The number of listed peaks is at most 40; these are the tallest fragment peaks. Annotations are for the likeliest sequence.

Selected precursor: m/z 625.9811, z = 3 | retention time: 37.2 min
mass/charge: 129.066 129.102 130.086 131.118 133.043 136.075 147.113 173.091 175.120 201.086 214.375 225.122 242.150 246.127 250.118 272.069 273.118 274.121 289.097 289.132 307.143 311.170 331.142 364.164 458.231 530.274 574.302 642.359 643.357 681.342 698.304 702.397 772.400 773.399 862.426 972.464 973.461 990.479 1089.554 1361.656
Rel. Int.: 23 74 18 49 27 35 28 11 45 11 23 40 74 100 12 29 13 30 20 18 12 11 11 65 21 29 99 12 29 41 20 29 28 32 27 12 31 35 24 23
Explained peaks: 246.127: int. C[Carbamidomethyl]L-CO, 574.302: y5, 129.102: y1-H2O, 242.150: b2, 364.164: y3, 681.342: y12^2+, 225.122: b2-NH3, 990.479: y8, 973.461: y8-NH3, 274.121: int. C[Carbamidomethyl]L, 702.397: y6, 147.113: y1, 133.043: immonium C(cam), 862.426: y7, 1089.554: y9, 1361.656: y12, 289.097: int. QC[Carbamidomethyl], 130.086: y1-NH3, 289.132: y2-H2O, 273.118: int. GTN, 307.143: y2, 331.142: int. C[Carbamidomethyl]LG
Peptide matches:
1) IQC[Carbamidomethyl]LGTNVQC[Carbamidomethyl]KPIGC[Carbamidomethyl]K 0.99
Mods: carbamidomethylation on C3, carbamidomethylation on C10 and carbamidomethylation on C15
Elemental formula: C77H134N24O24S3
Precursor error: +2.6 ppm
Intensity explained: 66%
Backbone bonds with an ion: 10 of 15
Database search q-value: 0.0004
Neutral mass: 1874.921 Da
Stretches of unproven order: I1-Q2, C3-L4, G5-N7, P12-I13

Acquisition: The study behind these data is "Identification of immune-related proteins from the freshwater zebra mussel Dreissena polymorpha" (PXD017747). The sample originates from Dreissena polymorpha. Proteins were digested with trypsin. Data were collected on Q Exactive HF.